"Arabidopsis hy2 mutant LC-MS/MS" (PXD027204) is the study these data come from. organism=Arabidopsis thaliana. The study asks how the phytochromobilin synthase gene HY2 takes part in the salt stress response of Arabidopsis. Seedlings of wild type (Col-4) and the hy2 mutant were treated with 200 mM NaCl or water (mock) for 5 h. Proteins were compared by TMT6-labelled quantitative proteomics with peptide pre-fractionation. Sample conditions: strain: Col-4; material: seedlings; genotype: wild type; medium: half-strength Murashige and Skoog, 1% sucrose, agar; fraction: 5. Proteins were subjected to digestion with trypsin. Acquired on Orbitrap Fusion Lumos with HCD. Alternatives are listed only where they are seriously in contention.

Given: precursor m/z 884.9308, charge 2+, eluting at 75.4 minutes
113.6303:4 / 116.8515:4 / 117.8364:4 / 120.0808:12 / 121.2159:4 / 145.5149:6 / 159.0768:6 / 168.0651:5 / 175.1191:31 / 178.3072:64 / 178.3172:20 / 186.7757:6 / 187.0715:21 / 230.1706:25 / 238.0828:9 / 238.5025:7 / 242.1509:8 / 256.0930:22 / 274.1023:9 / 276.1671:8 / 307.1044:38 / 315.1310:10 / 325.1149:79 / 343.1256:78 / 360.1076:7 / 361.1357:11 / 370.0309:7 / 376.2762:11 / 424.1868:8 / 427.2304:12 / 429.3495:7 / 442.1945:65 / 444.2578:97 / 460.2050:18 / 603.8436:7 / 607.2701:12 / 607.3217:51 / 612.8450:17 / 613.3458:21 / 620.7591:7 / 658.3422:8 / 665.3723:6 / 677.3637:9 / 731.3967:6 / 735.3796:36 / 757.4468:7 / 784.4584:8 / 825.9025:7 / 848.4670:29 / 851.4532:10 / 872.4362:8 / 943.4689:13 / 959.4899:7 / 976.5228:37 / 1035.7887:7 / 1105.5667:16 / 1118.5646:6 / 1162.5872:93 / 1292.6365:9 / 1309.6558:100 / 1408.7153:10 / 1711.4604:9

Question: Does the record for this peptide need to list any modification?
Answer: Yes. Modification entry: acetylation on the N-terminus.

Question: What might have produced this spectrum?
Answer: [Acetyl]-GSSSVFGEQLQYPATR
Confidence: 99%

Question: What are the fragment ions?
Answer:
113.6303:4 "?" / 116.8515:4 "?" / 117.8364:4 "?" / 120.0808:12 "imm F" / 121.2159:4 "?" / 145.5149:6 "?" / 159.0768:6 "a2" / 168.0651:5 "?" / 175.1191:31 "y1" / 178.3072:64 "?" / 178.3172:20 "?" / 186.7757:6 "?" / 187.0715:21 "b2" / 230.1706:25 "?" / 238.0828:9 "?" / 238.5025:7 "?" / 242.1509:8 "internal QL" / 256.0930:22 "b3-H2O" / 274.1023:9 "b3" / 276.1671:8 "y2" / 307.1044:38 "?" / 315.1310:10 "internal GEQ" / 325.1149:79 "?" / 343.1256:78 "b4-H2O" / 360.1076:7 "?" / 361.1357:11 "b4" / 370.0309:7 "?" / 376.2762:11 "?" / 424.1868:8 "?" / 427.2304:12 "y4-NH3" / 429.3495:7 "?" / 442.1945:65 "b5-H2O" / 444.2578:97 "y4" / 460.2050:18 "b5" / 603.8436:7 "?" / 607.2701:12 "b6" / 607.3217:51 "y5" / 612.8450:17 "?" / 613.3458:21 "?" / 620.7591:7 "?" / 658.3422:8 "?" / 665.3723:6 "?" / 677.3637:9 "?" / 731.3967:6 "?" / 735.3796:36 "y6" / 757.4468:7 "?" / 784.4584:8 "?" / 825.9025:7 "?" / 848.4670:29 "y7" / 851.4532:10 "?" / 872.4362:8 "?" / 943.4689:13 "?" / 959.4899:7 "y8-NH3" / 976.5228:37 "y8" / 1035.7887:7 "?" / 1105.5667:16 "y9" / 1118.5646:6 "?" / 1162.5872:93 "y10" / 1292.6365:9 "y11-NH3" / 1309.6558:100 "y11" / 1408.7153:10 "y12" / 1711.4604:9 "?"

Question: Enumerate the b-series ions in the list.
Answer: b2, b3, b4, b5 and b6.

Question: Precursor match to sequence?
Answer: The theoretical value, m/z 884.9287, yields a relative error of +2.4 ppm.